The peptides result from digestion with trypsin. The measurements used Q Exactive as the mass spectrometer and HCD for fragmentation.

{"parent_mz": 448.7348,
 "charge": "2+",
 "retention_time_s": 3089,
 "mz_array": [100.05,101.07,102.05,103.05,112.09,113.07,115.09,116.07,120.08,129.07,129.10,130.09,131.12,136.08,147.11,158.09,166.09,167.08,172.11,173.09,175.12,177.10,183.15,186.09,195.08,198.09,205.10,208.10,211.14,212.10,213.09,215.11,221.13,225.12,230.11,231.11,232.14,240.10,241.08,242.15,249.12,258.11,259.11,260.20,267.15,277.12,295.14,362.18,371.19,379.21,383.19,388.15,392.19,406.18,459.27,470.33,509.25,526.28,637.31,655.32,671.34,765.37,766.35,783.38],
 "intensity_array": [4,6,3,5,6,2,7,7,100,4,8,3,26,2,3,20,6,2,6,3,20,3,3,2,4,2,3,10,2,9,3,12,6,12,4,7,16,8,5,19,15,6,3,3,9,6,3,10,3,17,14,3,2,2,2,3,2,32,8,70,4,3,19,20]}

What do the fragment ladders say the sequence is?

The precursor m/z of 448.7348 at charge 2+ translates to a neutral mass of 895.455 Da.

From the C-terminus, the y series, with water plus one proton (19.018) as its origin:
y1 175.12: +156.10 = R
y2 232.14: +57.02 = G
y3 379.21: +147.07 = F
y4 526.28: +147.07 = F
y5 655.32: +129.04 = E
y6 783.38: +128.06 = Q
Between the last y ion and the whole peptide (MH+): 113.08 = L/I

Starting from a proton (1.007), the b series reads from the N-terminus:
b2 242.15: +241.14 = a gap consistent with L/I + Q
b3 371.19: +129.04 = E

Record: peptide IQEFFGR, matched; mass 895.455 Da, calculated. These steps cannot tell L from I.

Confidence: 0.99
Fragment ions: 175.12 [y1]; 232.14 [y2]; 379.21 [y3]; 526.28 [y4]; 655.32 [y5]; 783.38 [y6]; 392.19 [y6++]; 242.15 [b2]; 371.19 [b3]; 158.09 [y1-NH3]; 215.11 [y2-NH3]; 362.18 [y3-NH3]; 509.25 [y4-NH3]; 637.31 [y5-H2O]; 765.37 [y6-H2O]; 766.35 [y6-NH3]; 383.19 [y6-H2O++]; 225.12 [b2-NH3]; 177.10 [FG-CO internal]; 205.10 [FG internal]; 230.11 [QE-CO internal]; 240.10 [QE-H2O internal]; 249.12 [EF-CO internal]; 258.11 [QE internal]; 259.11 [EF-H2O internal]; 267.15 [FF-CO internal]; 277.12 [EF internal]; 295.14 [FF internal]; 101.07 [imm(Q)]; 102.05 [imm(E)]; 112.09 [imm(R-NH3)]; 120.08 [imm(F)]